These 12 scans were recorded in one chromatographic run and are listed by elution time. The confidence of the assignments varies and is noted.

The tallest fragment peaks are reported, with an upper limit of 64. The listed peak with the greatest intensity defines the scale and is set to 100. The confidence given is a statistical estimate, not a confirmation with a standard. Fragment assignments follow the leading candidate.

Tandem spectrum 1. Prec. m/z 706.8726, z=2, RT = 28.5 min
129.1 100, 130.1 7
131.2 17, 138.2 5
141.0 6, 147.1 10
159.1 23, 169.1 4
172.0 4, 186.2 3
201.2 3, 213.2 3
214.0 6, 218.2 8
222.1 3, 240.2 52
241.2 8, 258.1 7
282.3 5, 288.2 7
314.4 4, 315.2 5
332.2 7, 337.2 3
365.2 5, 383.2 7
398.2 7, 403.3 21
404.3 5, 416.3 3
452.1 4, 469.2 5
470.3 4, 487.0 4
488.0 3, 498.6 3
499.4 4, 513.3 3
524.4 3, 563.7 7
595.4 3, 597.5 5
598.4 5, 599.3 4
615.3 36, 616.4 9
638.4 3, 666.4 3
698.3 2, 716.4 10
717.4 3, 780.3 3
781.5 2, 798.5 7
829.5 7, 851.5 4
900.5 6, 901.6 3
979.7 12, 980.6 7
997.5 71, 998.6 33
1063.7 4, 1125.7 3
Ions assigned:
- 129.1: y1-H2O
- 147.1: y1
- 201.2: y2-NH3
- 218.2: y2
- 288.2: b3
- 315.2: y3-NH3
- 332.2: y3
- 398.2: b4-H2O
- 403.3: y4
- 404.3: y4 iso1
- 416.3: b4
- 499.4: y10++
- 513.3: b5
- 615.3: y6
- 616.4: y6 iso1
- 716.4: y7
- 717.4: y7 iso1
- 798.5: b8
- 829.5: y8
- 900.5: y9
- 901.6: y9 iso1
- 979.7: y10-H2O
- 997.5: y10
- 998.6: y10 iso1
- 1125.7: y11
Candidate: SGE(me)KPALTPDANAK
Estimated probability: 0.35

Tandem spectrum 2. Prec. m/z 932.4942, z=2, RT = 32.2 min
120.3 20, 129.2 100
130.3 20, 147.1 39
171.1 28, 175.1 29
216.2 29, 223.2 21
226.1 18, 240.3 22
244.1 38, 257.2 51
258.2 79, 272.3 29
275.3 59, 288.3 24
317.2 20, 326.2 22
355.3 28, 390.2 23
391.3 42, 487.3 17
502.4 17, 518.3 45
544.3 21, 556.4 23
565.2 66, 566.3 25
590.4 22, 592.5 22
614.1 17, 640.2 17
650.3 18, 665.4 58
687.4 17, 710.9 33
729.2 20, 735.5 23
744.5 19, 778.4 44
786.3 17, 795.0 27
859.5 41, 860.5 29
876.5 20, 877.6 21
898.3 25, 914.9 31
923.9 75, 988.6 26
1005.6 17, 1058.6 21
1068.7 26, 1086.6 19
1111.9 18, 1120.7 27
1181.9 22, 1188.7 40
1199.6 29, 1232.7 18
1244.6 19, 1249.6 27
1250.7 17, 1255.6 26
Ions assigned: none made
Candidate: no reliable match

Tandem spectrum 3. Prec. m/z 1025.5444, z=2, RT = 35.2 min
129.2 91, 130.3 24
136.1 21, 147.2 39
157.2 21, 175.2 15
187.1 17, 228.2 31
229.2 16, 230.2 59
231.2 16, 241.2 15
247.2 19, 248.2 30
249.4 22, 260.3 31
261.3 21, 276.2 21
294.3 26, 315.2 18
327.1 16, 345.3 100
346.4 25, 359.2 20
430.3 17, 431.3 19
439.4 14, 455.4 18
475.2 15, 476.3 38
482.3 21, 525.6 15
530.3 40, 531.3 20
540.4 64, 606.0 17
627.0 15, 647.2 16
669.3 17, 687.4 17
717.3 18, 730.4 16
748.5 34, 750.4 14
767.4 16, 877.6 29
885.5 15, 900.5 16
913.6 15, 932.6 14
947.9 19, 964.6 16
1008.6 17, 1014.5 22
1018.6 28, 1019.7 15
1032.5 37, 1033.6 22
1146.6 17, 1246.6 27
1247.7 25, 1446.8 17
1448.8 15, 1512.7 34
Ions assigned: none made
Candidate: none found

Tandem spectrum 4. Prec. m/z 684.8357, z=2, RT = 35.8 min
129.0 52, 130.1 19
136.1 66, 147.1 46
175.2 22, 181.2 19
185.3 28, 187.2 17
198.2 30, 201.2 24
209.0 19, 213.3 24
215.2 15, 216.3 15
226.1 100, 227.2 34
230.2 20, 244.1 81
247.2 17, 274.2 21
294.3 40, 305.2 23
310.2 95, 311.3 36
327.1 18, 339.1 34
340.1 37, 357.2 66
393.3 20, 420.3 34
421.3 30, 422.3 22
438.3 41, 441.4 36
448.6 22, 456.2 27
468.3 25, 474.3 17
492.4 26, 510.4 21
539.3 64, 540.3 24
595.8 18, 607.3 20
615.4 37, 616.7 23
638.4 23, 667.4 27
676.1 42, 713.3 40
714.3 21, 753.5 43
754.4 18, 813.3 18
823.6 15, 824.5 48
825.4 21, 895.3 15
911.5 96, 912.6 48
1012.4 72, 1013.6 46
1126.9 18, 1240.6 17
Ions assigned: none made
Candidate: unassigned

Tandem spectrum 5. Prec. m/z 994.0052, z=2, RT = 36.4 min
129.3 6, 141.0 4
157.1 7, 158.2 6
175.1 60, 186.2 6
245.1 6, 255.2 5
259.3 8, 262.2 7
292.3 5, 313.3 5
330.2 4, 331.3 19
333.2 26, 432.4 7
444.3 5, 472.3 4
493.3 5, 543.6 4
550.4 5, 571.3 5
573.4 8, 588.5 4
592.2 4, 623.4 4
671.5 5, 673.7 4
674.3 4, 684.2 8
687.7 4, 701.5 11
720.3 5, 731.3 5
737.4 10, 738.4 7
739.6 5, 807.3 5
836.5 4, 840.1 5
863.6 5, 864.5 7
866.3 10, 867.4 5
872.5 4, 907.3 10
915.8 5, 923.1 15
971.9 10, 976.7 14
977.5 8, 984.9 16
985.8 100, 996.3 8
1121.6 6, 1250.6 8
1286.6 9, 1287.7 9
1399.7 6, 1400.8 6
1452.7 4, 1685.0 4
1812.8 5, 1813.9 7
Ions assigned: none made
Candidate: not identified

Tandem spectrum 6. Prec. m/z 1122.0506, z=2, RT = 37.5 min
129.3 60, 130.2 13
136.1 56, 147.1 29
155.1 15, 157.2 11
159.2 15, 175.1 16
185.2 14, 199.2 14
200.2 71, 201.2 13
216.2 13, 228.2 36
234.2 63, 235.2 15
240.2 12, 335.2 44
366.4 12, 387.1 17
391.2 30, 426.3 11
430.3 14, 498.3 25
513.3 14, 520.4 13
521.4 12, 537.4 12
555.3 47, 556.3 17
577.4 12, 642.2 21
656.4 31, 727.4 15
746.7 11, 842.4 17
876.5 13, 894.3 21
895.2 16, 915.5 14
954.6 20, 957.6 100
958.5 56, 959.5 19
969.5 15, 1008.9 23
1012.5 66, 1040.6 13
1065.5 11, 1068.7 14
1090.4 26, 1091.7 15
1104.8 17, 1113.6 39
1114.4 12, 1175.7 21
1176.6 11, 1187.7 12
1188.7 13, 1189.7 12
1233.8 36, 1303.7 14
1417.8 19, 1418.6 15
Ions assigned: none made
Candidate: not identified

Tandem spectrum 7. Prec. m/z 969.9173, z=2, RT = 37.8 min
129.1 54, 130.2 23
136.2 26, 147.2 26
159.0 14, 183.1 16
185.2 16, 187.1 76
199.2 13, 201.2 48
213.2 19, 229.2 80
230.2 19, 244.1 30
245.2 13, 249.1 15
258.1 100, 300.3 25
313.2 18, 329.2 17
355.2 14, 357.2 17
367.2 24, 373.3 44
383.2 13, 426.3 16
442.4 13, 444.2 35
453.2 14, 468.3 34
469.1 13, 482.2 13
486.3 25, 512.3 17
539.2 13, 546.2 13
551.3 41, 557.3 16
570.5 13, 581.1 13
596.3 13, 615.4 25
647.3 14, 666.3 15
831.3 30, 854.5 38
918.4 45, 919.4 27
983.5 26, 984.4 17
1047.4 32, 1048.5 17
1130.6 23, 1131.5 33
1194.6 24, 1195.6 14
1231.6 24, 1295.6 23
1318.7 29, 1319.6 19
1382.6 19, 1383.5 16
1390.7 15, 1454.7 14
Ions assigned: none made
Candidate: unidentified

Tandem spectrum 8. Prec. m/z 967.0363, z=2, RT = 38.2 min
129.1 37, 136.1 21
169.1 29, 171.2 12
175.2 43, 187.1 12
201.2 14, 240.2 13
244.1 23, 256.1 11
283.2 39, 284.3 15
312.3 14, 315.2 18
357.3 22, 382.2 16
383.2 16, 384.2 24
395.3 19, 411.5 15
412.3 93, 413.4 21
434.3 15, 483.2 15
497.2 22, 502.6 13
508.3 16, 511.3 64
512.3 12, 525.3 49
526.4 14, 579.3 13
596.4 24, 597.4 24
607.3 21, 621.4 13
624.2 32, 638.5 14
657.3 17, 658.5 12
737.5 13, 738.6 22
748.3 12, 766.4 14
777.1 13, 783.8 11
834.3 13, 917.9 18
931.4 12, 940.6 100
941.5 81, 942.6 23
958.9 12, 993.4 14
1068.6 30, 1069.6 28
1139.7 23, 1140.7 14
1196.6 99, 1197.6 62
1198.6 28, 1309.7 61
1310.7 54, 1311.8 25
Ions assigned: none made
Candidate: not identified

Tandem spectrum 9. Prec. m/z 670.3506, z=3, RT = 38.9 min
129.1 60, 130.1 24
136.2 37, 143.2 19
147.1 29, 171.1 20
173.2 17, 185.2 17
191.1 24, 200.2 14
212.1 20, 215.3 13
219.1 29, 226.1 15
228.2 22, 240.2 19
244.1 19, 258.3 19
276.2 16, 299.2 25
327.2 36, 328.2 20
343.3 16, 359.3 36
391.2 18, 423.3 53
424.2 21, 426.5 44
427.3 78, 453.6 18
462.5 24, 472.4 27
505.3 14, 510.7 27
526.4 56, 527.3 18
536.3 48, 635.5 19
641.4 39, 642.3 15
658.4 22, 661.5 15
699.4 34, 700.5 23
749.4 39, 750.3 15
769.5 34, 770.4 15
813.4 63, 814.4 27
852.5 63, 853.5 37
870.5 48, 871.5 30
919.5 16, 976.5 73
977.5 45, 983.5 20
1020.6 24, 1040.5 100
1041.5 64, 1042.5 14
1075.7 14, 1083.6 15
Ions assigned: none made
Candidate: no reliable match

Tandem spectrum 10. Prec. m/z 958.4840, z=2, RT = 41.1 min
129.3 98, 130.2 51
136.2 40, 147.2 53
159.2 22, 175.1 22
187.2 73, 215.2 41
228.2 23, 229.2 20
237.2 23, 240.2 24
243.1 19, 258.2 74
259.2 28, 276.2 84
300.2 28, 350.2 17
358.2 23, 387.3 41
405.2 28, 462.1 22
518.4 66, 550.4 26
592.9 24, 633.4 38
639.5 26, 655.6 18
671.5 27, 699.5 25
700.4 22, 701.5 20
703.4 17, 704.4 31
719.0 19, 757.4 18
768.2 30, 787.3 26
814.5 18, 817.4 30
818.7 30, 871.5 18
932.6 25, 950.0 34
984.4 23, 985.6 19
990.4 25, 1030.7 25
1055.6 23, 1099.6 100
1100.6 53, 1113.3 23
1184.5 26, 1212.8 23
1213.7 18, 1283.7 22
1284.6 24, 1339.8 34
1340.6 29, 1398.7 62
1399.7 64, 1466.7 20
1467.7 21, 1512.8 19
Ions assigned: none made
Candidate: none found

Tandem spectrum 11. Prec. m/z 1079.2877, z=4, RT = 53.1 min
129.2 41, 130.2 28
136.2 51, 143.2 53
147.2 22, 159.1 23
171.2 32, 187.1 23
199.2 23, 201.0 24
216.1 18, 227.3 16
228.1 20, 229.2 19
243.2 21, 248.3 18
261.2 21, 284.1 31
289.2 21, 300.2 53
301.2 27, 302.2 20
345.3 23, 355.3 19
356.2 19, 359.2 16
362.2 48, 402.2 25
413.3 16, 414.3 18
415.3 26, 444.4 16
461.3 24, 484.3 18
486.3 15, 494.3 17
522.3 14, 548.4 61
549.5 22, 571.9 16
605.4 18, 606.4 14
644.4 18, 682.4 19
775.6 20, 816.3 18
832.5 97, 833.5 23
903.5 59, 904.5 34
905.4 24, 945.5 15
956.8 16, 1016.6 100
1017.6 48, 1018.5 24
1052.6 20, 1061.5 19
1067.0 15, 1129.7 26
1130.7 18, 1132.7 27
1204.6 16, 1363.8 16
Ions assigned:
- 129.2: y1-H2O
- 136.2: imm(Y)
- 143.2: a2
- 147.2: y1
- 159.1: imm(W)
- 171.2: b2
- 248.3: y2
- 359.2: b4
- 362.2: y3
- 461.3: y4
- 522.3: b5
- 548.4: y5
- 549.5: y5 iso1
- 605.4: b6-H2O
- 644.4: y6-NH3
- 775.6: y7
- 832.5: y8
- 833.5: y8 iso1
- 903.5: y9
- 904.5: y9 iso1
- 1016.6: y10
- 1017.6: y10 iso1
- 1129.7: y11
- 1130.7: y11 iso1
- 1204.6: b20++
Candidate: GIMGYTNWLNNWTE(me)FKPNKVDYGEANQILAGNISVNTK
Estimated probability: 0.10
Alternative assignments: GIMGYTNWLNNWTEFKPNKVD(me)YGEANQILAGNISVNTK 0.10; GIMGYTNWLNNWTEFK(me)PNKVDYGEANQILAGNISVNTK 0.05; GIMGYTNWLNNWTEFKPNK(me)VDYGEANQILAGNISVNTK 0.05

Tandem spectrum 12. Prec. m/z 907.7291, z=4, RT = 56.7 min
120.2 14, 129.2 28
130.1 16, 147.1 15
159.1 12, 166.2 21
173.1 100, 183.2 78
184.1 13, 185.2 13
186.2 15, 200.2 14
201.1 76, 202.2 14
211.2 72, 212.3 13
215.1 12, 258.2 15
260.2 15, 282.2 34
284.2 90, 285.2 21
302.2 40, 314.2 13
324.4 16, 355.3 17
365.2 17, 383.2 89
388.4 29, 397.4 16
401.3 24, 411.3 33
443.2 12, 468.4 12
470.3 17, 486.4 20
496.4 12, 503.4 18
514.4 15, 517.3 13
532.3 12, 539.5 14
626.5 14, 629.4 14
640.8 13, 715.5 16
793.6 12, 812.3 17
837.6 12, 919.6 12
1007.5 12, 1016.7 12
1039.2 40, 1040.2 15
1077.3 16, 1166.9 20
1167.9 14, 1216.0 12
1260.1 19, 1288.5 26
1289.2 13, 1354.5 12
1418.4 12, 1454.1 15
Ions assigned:
- 120.2: imm(F)
- 129.2: y1-H2O
- 147.1: y1
- 159.1: imm(W)
- 173.1: a2
- 183.2: b2-H2O
- 201.1: b2
- 260.2: y2
- 284.2: b3-H2O
- 302.2: b3
- 383.2: b4-H2O
- 388.4: y3
- 401.3: b4
- 496.4: b5-H2O
- 503.4: y4
- 514.4: b5
- 715.5: y6
- 1016.7: y8
- 1166.9: y20++
- 1260.1: y21++
- 1288.5: y22++
Candidate: SLTVLPLAQEGWSSVHSVIDKDTFWDVIDQLK isolated at M+1
Estimated probability: 0.90

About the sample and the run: Source organism: Flavobacterium sp. 316. Conditions of this sample: strain: DSM2064 (UW101); treatment: phosphate replete; dose: 1.4 mM KH2PO4; medium: Minimal A medium with glucose. Digestion was done with trypsin. Source instrument: Orbitrap Fusion ETD. Expect fragment mass errors of up to 0.5 m/z.